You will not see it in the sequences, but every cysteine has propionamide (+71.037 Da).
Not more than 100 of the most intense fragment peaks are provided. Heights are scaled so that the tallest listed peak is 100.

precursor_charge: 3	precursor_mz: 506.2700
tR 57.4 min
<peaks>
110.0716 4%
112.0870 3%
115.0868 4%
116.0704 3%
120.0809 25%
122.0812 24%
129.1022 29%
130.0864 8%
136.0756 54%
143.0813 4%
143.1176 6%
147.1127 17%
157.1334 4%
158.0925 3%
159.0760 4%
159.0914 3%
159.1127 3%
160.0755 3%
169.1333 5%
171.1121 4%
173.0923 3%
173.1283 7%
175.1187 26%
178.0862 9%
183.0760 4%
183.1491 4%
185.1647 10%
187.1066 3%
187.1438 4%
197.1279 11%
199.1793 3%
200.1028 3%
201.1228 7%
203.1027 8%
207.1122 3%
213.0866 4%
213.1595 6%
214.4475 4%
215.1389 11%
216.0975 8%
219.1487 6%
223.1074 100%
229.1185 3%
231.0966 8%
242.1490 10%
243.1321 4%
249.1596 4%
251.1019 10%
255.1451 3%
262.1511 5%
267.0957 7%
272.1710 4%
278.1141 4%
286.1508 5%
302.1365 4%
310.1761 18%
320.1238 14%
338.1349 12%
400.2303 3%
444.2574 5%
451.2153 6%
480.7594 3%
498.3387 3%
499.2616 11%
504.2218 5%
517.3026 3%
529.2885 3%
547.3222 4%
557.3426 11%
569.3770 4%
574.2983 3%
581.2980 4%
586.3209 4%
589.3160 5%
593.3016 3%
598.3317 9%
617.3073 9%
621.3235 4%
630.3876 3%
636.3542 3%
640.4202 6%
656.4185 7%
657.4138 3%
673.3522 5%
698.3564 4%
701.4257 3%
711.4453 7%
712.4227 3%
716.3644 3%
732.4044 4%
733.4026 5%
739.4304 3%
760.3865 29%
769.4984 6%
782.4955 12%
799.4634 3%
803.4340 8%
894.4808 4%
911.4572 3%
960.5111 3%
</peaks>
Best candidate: ELISNGSDALDKVR - 0.90
Mods: none
Molecular formula: C63H109N19O24
Calculated mass: 1515.7893 Da
Error: -0.7 ppm
Intensity explained: 8%
Bond coverage: 7 of 13
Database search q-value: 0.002
Neutral mass: 1515.788 Da
Residues the ladder does not order: E1-L2, S4-N5, G6-D8, D11-V13
Fragment matches: 175.1187 y1; 517.3026 y4; 630.3876 y5; 701.4257 y6; 960.5111 y9; 480.7594 y9 2+; 581.2980 y11 2+; 243.1321 b2; 158.0925 y1-NH3; 215.1389 a2; 112.0870 immonium R-NH3

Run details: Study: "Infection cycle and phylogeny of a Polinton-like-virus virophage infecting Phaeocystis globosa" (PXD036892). The sample: method: Q Exactive HF. Digestion was done with trypsin. For these spectra the fragmentation method was HCD.